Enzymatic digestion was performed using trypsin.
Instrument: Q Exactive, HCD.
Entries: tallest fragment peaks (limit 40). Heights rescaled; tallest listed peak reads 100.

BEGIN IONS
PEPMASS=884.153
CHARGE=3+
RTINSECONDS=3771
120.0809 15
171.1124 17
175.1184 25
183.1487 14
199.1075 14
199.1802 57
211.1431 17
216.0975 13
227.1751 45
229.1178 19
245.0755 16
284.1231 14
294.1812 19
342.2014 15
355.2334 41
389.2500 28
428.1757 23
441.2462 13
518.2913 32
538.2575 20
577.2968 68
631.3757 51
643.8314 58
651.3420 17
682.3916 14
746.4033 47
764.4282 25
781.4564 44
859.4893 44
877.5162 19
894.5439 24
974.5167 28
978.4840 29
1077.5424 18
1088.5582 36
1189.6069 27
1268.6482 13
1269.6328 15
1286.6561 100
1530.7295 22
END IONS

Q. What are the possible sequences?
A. LLQVGGNVLLLDEPTNDLDIETLR
ID confidence: near certain

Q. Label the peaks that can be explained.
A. 171.1124 -> PT-CO internal, 175.1184 -> y1+, 199.1075 -> PT internal, 199.1802 -> a2+, 216.0975 -> TN internal, 227.1751 -> b2+, 229.1178 -> LD internal, 245.0755 -> DE internal, 342.2014 -> LLD internal, 355.2334 -> b3+, 389.2500 -> y3+, 428.1757 -> PTND internal, 518.2913 -> y4+, 631.3757 -> y5+, 643.8314 -> y11++, 682.3916 -> b7+, 746.4033 -> y6+, 764.4282 -> b8-NH3+, 781.4564 -> b8+, 859.4893 -> y7+, 877.5162 -> b9-NH3+, 894.5439 -> b9+, 974.5167 -> y8+, 1088.5582 -> y9+, 1189.6069 -> y10+, 1268.6482 -> y11-H2O+, 1269.6328 -> y11-NH3+, 1286.6561 -> y11+, 1530.7295 -> y13+

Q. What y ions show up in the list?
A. y1, y3, y4, y5, y6, y7, y8, y9, y10, y11 and y13.